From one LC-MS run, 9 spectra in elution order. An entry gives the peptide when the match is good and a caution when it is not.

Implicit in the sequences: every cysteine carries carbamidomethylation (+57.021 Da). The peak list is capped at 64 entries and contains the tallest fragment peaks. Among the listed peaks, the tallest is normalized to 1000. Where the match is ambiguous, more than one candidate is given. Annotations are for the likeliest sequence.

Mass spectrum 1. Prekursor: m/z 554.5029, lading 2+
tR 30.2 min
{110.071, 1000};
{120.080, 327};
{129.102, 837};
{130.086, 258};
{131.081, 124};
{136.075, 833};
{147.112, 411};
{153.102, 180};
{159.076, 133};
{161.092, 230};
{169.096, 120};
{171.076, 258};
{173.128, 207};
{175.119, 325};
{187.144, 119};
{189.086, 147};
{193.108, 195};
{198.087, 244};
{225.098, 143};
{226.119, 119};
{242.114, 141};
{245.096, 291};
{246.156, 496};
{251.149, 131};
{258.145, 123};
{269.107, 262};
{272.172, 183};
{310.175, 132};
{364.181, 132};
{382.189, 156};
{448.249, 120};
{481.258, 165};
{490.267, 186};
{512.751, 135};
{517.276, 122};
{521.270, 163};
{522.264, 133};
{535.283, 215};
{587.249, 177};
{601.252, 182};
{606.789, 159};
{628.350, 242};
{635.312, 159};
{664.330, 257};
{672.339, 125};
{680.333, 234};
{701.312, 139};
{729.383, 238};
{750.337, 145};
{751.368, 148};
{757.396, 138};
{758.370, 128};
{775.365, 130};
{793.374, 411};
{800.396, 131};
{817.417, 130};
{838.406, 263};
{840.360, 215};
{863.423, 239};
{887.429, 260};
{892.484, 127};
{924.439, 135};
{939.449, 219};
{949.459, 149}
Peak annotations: none
ID: unidentified

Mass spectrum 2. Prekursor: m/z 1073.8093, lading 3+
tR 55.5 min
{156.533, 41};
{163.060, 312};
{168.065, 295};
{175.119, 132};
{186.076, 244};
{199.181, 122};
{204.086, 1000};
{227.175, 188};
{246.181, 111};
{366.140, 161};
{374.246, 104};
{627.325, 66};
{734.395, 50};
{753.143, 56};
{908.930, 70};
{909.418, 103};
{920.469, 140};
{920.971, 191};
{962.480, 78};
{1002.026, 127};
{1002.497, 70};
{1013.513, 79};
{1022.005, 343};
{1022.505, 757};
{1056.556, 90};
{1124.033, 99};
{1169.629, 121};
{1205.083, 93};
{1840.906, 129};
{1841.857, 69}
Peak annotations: none
ID: unidentified

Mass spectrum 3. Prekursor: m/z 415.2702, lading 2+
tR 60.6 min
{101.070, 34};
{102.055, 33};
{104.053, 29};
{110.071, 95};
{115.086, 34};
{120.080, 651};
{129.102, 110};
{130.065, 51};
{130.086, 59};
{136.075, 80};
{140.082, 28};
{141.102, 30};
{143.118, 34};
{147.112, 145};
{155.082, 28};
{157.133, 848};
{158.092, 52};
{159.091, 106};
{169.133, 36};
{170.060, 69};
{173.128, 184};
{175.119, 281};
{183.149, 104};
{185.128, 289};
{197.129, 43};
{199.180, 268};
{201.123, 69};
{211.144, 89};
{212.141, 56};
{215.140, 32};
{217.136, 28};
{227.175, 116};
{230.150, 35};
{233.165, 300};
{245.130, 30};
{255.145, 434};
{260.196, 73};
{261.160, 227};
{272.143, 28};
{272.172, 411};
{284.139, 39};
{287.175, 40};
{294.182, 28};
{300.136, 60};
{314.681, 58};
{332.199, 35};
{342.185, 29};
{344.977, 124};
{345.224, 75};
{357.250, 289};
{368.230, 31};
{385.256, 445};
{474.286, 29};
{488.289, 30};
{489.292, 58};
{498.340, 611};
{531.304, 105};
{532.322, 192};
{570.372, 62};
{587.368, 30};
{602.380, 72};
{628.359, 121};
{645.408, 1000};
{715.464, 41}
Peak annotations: imm(F) (120.080) | a2 (157.133) | y1-17 (158.092) | y1 (175.119) | int(IP-28) (183.149) | b2 (185.128) | int(LI-28) (199.180) | int(IP) (211.144) | int(LI) (227.175) | int(LF-28) (233.165) | y2-17 (255.145) | int(LF) (261.160) | y2 (272.172) | b3 (332.199) | y3-17 (368.230) | y3 (385.256) | y4 (498.340) | y5 (645.408)
ID: ALFLIPR
Match confidence: 0.55
Not ruled out: ALLFIPR, 0.20

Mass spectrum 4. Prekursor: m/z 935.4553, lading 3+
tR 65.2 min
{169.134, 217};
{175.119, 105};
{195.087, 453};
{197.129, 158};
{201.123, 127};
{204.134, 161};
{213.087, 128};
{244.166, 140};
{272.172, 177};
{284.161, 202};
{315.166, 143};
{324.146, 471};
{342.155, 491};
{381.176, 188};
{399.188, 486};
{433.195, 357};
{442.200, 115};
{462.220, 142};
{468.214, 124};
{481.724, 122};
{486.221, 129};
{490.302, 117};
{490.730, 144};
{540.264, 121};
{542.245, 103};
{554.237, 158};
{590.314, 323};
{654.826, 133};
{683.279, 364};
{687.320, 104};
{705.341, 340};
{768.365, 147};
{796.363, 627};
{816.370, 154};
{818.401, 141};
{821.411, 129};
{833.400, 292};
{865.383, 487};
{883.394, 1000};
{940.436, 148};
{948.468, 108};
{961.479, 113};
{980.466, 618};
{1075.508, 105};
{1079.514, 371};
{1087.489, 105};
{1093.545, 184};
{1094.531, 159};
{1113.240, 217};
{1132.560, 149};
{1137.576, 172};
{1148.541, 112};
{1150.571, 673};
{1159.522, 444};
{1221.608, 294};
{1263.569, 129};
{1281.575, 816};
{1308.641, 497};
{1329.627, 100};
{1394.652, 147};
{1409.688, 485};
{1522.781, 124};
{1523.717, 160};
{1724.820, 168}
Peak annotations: none
ID: unknown
Part of the spectrum fits: HGFPDEISPVSDITSAGLFQDKEEGK (3+, m/z 935.12): b2 (195.087) | y2 (204.134) | b3 (342.155) | y4 (462.220) | b5 (554.237) | y5 (590.314) | b6 (683.279) | y6 (705.341) | b7 (796.363) | y7 (833.400) | b8 (883.394) | y8 (980.466) | b10 (1079.514) | y9 (1093.545) | y10 (1150.571) | y11 (1221.608) | b12 (1281.575) | y12 (1308.641) | b13 (1394.652) | y13 (1409.688) | y14 (1522.781)

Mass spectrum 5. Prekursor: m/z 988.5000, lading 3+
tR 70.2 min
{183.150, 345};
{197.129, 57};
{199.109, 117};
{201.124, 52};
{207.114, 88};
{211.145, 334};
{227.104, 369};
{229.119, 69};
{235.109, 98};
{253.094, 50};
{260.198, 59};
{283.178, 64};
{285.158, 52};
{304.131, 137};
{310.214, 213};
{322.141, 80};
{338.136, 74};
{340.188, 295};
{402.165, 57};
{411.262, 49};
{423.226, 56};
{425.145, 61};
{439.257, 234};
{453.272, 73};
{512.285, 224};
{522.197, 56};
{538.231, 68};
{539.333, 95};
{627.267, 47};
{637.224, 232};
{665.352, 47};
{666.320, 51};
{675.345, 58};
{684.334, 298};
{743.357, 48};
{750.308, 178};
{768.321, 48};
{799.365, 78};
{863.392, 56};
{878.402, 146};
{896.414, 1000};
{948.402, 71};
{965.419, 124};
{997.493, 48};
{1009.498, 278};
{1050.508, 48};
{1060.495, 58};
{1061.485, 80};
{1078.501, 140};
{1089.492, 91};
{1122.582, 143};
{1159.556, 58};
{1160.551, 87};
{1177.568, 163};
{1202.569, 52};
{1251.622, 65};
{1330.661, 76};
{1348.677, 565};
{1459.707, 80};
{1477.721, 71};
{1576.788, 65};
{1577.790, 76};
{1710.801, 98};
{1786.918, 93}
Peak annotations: none
ID: none found

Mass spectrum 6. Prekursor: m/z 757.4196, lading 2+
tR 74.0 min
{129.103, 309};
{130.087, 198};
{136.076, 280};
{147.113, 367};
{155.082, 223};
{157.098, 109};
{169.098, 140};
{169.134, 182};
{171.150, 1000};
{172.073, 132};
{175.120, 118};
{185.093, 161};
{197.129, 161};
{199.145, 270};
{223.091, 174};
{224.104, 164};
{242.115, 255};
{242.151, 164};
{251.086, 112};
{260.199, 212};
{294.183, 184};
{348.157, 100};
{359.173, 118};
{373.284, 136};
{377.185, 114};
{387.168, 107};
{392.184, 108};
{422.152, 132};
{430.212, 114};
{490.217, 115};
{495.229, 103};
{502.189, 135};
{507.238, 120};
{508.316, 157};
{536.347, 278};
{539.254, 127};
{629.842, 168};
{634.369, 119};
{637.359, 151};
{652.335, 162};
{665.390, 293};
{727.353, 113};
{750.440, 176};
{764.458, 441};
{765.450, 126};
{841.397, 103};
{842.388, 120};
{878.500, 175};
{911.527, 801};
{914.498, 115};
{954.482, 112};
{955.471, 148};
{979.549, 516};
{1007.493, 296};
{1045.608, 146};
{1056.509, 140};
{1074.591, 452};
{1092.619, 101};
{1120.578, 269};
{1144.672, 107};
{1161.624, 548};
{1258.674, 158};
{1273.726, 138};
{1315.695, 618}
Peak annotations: none
ID: not identified

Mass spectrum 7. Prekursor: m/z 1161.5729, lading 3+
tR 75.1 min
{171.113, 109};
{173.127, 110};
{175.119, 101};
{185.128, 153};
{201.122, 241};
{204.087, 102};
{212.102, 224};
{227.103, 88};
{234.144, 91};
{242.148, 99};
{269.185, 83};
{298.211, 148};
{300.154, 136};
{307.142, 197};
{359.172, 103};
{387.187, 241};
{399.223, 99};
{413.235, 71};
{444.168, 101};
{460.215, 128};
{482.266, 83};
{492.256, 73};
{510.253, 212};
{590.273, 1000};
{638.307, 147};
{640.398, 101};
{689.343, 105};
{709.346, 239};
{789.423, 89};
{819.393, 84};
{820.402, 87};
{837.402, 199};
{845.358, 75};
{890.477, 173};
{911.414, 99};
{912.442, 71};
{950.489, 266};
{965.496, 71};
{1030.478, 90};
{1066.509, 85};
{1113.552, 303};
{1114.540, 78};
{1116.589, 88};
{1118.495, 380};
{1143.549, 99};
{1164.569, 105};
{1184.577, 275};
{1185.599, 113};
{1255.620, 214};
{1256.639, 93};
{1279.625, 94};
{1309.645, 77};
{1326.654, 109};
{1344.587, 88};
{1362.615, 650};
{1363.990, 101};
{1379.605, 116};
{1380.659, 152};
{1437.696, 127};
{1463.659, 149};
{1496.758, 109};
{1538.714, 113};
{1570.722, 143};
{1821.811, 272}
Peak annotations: none
ID: unidentified

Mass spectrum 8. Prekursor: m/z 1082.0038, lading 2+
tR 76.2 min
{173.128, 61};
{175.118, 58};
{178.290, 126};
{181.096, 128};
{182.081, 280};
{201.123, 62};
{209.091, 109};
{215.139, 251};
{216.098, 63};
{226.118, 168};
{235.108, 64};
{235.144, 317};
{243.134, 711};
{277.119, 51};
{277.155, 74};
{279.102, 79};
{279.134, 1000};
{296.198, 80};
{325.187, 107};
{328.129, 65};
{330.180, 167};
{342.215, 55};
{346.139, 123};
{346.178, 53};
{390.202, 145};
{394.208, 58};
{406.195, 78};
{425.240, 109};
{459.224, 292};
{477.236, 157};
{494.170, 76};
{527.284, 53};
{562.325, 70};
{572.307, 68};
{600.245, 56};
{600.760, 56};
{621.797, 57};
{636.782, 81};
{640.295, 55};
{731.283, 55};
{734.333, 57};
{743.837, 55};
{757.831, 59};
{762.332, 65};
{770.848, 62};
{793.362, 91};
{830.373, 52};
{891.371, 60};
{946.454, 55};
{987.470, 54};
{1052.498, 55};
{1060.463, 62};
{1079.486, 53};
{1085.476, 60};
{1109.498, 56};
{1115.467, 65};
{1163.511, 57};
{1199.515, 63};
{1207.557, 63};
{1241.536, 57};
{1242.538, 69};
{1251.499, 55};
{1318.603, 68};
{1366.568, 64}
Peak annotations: none
ID: not identified

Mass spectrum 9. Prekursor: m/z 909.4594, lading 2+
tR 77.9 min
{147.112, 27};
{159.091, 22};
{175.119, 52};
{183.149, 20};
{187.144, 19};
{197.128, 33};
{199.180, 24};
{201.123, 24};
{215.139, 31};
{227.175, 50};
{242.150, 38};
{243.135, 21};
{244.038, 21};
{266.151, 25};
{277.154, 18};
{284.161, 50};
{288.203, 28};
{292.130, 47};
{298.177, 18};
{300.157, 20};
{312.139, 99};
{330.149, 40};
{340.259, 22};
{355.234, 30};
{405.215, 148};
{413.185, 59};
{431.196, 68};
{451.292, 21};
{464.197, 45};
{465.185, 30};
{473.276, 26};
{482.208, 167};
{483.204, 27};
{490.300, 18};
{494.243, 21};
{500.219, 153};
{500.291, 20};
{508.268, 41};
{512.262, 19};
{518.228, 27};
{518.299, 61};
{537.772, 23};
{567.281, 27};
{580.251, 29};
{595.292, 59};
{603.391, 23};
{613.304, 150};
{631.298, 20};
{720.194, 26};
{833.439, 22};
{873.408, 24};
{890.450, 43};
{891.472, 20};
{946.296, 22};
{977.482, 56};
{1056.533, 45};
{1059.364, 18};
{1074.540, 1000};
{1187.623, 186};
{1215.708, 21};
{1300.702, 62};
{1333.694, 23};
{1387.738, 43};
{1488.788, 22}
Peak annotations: none
ID: no peptide assigned

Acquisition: Source organism: Zalophus californianus. Proteomics of cerebrospinal fluid from stranded California sea lions to find candidate biomarkers of domoic acid toxicosis. Animals were grouped as acute toxicosis (n=8), chronic toxicosis (n=19) or no toxicosis (n=13), with 40 post-mortem CSF samples analysed label-free. Experimental condition: material: cerebrospinal fluid; setting: stranded animals in rehabilitation, collected post-mortem. Protein cleavage by trypsin. MS/MS acquired on Orbitrap Fusion Lumos.